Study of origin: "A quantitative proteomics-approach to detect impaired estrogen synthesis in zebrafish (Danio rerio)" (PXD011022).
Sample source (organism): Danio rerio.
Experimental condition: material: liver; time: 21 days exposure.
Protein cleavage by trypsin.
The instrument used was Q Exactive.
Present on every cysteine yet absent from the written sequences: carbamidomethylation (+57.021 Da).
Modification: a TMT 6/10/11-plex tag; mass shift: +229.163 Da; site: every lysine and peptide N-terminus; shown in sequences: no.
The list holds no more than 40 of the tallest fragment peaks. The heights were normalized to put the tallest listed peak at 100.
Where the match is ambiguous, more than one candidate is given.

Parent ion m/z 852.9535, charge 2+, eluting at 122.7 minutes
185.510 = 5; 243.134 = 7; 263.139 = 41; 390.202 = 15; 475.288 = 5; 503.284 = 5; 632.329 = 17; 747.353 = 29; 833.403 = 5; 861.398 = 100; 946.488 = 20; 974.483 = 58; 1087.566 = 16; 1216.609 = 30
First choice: CIEDNIIEIIPF
Confidence: 0.99
PTMs: only the fixed ones; Formula: C75[13C]4H126N15[15N]O23S; Bond coverage: 9 of 11; Protein match: Mucin-5B (muc2.1, A0AC58IXE6); Cleavage: one end was not made by the enzyme
Assigned peaks:
243.134 → int(IE)
263.139 → y2
390.202 → b1
475.288 → a2
503.284 → b2
632.329 → b3
747.353 → b4
833.403 → a5
861.398 → b5
946.488 → a6
974.483 → b6
1087.566 → b7
1216.609 → b8